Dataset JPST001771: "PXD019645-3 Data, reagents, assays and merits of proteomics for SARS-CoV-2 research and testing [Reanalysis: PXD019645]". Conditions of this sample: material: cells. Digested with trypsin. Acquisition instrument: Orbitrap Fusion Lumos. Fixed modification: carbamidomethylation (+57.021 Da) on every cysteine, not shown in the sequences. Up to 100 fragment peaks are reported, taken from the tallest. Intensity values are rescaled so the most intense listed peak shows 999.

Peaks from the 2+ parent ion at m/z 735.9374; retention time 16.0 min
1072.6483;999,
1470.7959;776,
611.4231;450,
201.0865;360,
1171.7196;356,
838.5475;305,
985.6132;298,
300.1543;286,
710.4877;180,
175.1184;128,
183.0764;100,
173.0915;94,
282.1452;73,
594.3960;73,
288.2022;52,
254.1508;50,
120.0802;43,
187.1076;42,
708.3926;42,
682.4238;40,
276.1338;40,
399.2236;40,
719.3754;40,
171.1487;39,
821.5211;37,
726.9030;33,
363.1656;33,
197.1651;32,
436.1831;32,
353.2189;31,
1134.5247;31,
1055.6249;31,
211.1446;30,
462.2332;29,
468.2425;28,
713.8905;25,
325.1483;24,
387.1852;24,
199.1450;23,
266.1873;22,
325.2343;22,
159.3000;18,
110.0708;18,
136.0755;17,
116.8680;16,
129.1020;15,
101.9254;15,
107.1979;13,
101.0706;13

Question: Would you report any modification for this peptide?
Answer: Modifications to report: none.

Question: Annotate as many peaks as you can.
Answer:
101.0706 immonium Q
120.0802 immonium F
171.1487 VV-CO internal
173.0915 a2
175.1184 y1
183.0764 b2-H2O
187.1076 VS internal
199.1450 VV internal
201.0865 b2
211.1446 PL internal
276.1338 FQ internal
282.1452 b3-H2O
288.2022 y2
300.1543 b3
363.1656 SFQ internal
399.2236 b4
462.2332 VSFQ internal
468.2425 b5-H2O
594.3960 y5-NH3
611.4231 y5
710.4877 y6
821.5211 y7-NH3
838.5475 y7
985.6132 y8
1055.6249 y9-NH3
1072.6483 y9
1171.7196 y10

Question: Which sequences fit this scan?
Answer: EAVVSFQVPLILR, probability 99%